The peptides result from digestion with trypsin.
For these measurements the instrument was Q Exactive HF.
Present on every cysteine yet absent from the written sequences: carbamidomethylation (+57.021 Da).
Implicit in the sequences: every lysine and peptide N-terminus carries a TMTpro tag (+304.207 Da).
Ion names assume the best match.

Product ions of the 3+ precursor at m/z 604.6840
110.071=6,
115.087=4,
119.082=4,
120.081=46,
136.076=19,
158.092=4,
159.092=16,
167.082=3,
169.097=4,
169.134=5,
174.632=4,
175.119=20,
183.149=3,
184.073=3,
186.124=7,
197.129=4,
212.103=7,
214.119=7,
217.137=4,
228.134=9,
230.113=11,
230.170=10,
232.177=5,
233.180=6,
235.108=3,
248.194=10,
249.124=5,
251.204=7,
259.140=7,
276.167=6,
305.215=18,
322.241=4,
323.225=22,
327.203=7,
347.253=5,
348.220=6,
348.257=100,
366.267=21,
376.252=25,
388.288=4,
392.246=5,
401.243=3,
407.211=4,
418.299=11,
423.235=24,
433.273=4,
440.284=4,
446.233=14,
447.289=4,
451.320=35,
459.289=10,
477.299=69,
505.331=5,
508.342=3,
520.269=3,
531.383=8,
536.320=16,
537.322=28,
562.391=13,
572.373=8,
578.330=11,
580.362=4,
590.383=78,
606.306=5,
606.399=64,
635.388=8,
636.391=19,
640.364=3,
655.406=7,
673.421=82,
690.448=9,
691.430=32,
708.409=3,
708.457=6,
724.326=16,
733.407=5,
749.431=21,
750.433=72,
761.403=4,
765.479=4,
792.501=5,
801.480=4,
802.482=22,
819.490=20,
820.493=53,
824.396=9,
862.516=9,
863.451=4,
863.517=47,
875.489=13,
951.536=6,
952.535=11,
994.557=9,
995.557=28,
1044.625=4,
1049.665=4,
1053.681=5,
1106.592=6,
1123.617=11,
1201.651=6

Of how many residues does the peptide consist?
13 residues in total.

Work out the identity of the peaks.
120.081: Imm-F
158.092: y1-NH3
175.119: y1
186.124: int(NV-CO)
212.103: int(TQ-H2O)
214.119: int(NV)
228.134: int(LN)
230.113: int(TQ)
249.124: int(FT)
259.140: y2-NH3
276.167: y2
305.215: intact tag
327.203: int(LNV)
348.257: a1
376.252: b1
423.235: y3
440.284: int(LNVI)
459.289: b2-H2O
477.299: b2
536.320: y4
562.391: a3
572.373: b3-H2O
590.383: b3
635.388: y5
673.421: b4-H2O
691.430: b4
749.431: y6
801.480: b5-H2O
819.490: b5
862.516: y7

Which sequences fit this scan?
1) ATLTQMLNVIFTR (secure)

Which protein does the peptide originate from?
Brefeldin A-inhibited guanine nucleotide-exchange protein 2 (Arfgef2, Q7TSU1), residues 184 to 196.

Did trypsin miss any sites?
It has none.

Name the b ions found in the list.
b1, b2, b3, b4 and b5.